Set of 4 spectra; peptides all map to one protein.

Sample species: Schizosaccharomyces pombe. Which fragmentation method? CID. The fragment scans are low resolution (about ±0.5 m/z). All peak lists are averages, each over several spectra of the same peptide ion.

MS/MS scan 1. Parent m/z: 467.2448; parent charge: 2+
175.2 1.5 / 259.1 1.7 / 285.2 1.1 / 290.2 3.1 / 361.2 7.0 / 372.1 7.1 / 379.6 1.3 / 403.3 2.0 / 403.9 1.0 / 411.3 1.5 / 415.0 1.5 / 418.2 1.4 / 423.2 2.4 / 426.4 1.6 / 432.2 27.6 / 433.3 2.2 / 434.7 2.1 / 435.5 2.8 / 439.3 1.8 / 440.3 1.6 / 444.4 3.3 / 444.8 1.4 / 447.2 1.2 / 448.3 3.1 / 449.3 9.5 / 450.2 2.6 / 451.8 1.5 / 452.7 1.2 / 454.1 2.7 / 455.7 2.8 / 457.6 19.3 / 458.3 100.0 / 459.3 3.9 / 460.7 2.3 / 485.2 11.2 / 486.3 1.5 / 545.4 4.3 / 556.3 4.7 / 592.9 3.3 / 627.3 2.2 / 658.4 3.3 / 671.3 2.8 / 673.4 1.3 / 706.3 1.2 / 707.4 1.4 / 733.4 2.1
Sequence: QM[Oxidation]LIAADR, 0.99
Marked peaks:
prec-H2O^2: 458.3
y4: 432.2
b4-NH3: 485.2
b3-NH3: 372.1
b5-NH3: 556.3
y6: 658.4
y2: 290.2
y4 M+1: 433.3
b6-NH3: 627.3
y7^2: 403.3
b4-NH3 M+1: 486.3

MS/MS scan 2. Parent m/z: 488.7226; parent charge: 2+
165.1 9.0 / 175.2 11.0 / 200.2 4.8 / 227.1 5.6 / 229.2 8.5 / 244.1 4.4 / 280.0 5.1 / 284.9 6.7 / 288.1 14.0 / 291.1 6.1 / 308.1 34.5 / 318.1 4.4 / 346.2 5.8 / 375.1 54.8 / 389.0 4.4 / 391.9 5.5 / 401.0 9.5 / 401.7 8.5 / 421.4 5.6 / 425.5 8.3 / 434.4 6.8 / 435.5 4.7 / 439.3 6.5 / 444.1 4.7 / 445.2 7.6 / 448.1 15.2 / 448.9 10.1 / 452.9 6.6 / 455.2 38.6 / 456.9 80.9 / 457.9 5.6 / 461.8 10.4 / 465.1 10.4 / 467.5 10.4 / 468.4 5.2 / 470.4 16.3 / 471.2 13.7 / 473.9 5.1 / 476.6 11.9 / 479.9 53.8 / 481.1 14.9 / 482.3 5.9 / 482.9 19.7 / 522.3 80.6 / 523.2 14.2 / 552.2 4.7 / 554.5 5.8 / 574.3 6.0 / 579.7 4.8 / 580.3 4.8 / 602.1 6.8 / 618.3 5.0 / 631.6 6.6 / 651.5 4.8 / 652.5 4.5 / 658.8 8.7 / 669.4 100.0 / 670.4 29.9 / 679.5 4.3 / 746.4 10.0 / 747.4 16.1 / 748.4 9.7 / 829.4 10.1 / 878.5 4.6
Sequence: M[Oxidation]C[Carbamidomethyl]FFSLR, 0.99
Marked peaks:
y5: 669.4
y4: 522.3
y3: 375.1
prec-H2O^2: 479.9
b3: 455.2
b2: 308.1
y5 M+1: 670.4
y4 M+1: 523.2
y2: 288.1
y1: 175.2
y6: 829.4
b4: 602.1
a2: 280.0

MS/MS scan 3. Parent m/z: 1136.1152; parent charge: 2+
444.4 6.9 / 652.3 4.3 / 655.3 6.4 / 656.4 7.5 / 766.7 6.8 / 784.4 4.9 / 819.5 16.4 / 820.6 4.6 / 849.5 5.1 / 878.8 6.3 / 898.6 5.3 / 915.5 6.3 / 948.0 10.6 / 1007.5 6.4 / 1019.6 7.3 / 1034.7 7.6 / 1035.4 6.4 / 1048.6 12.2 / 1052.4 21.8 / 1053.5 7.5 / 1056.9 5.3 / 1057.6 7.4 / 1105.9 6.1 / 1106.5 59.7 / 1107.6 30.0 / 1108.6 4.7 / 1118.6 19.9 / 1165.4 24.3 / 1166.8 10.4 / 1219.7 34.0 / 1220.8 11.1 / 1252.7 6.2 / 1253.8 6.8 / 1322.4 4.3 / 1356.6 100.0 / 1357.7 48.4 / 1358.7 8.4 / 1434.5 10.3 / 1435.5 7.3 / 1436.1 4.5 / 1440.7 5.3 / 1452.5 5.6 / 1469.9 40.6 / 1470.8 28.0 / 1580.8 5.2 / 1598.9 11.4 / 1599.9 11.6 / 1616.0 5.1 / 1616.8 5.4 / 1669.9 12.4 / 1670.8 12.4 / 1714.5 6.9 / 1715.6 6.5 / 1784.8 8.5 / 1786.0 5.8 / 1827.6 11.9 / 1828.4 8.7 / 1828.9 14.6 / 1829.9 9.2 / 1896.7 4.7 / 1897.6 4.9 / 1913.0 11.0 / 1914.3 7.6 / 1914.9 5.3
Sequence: SATVQDAEIHISSIYVISPIK, 0.99
Marked peaks:
y12: 1356.6
y10: 1106.5
y12 M+1: 1357.7
y13: 1469.9
y11: 1219.7
y10 M+1: 1107.6
y13 M+1: 1470.8
b11: 1165.4
b10: 1052.4
y7: 819.5
y15: 1669.9
y15 M+1: 1670.8
y14 M+1: 1599.9
y14: 1598.9
y11 M+1: 1220.8
y17: 1913.0
y17-H2O^2: 948.0
b14-H2O: 1434.5
y16: 1784.8
b10 M+1: 1053.5
y6: 656.4
b14-H2O M+1: 1435.5
y9: 1019.6
y4: 444.4
b7-H2O: 655.3
b10-NH3: 1035.4
b12: 1252.7
y16 M+1: 1786.0
b14: 1452.5
b15 M+1: 1616.8
b18: 1914.9
y14-H2O: 1580.8
b15: 1616.0
b8-H2O: 784.4
y7 M+1: 820.6

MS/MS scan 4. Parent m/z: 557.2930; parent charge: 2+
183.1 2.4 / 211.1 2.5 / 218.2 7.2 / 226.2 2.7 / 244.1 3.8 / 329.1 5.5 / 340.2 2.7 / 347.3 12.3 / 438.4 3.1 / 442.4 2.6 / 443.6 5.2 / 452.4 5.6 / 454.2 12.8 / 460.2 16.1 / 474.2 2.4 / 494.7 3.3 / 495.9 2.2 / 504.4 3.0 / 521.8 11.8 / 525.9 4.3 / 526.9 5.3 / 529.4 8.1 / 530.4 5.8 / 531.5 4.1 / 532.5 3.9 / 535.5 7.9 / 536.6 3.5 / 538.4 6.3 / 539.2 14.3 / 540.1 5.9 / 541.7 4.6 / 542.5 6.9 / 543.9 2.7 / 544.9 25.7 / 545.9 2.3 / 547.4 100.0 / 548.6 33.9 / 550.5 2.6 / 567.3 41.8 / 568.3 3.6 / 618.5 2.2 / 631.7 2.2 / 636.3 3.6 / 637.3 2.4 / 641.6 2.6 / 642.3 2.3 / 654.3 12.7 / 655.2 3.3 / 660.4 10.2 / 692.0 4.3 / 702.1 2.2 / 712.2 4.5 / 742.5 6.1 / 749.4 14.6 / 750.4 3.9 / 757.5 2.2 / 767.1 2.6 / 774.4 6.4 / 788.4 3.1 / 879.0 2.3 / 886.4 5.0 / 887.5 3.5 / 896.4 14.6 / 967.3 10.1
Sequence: Q[Gln->pyro-Glu]VENLSLEAK, 0.99
Marked peaks:
y5: 547.4
b5: 567.3
y4: 460.2
b7-H2O: 749.4
b8: 896.4
a5: 539.2
b4: 454.2
b6: 654.3
y3: 347.3
y6: 660.4
y5-H2O: 529.4
y2: 218.2
y7: 774.4
b5 M+1: 568.3
b6-H2O: 636.3
b6 M+1: 655.2
b3: 340.2
b2: 211.1
a2: 183.1
y6-H2O: 642.3
y7-NH3: 757.5

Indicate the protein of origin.
Aspartate--tRNA ligase, cytoplasmic (dps1, O74407).

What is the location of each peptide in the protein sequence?
QVENLSLEAK (7-16), MCFFSLR (123-129), SATVQDAEIHISSIYVISPIK (178-198), QMLIAADR (313-320).

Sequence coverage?
Covered: 46 of 580 residues = 8%.